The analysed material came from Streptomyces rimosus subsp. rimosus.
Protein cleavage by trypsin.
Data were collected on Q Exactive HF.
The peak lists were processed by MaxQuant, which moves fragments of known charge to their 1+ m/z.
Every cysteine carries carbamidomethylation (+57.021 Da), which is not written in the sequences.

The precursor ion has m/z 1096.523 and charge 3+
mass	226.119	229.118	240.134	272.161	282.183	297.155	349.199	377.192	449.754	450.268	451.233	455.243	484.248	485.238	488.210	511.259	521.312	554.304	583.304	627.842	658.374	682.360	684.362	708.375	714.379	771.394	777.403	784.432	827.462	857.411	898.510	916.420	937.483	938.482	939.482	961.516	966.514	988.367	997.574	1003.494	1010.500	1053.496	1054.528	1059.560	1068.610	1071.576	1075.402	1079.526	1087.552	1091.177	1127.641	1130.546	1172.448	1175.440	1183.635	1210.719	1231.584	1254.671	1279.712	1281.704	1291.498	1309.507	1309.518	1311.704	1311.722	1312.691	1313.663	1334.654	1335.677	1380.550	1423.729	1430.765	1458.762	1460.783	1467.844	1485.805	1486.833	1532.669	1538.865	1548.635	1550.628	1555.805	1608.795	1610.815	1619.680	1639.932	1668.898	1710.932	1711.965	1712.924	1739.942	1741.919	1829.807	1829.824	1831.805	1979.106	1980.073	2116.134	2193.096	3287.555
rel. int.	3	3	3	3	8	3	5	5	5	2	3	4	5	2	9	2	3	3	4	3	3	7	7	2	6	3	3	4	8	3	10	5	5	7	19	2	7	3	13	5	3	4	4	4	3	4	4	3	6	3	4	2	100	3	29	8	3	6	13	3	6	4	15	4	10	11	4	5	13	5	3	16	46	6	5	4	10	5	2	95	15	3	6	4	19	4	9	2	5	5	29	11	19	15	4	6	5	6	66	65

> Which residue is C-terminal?
Residue: arginine (R).

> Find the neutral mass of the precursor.
3286.547 Da, where the mass equals 3 times (m/z − 1.00728).

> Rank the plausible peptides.
SREDLLLAVADAGFPLAPAAHPSGYGCSCER (0.99)

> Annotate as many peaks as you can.
229.118 is internal DL, 240.134 is internal APA, 282.183 is internal PLA, 377.192 is internal PAAH, 449.754 is b8++, 450.268 is internal PLAPA, 488.210 is b4, 521.312 is internal PLAPAA, 627.842 is b12++, 714.379 is b6, 827.462 is b7, 898.510 is b8, 988.367 is y8, 997.574 is b9, 1068.610 is b10, 1075.402 is y9, 1172.448 is y10, 1183.635 is b11, 1254.671 is b12, 1291.498 is y11-H2O, 1309.507 is y11, 1311.704 is b13, 1380.550 is y12, 1430.765 is a14, 1458.762 is b14, 1548.635 is y14, 1555.805 is b15, 1619.680 is y15, 1668.898 is b16, 1739.942 is b17, 1829.807 is y17, 2116.134 is b21, 3287.555 is prec

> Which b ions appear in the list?
b4, b6, b7, b8, b9, b10, b11, b12, b13, b14, b15, b16, b17 and b21.

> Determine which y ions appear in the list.
y8, y9, y10, y11, y12, y14, y15 and y17.

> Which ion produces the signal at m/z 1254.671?
m/z 1254.671 is due to b12, that is, the first 12 residues (SREDLLLAVADA), charge 1+.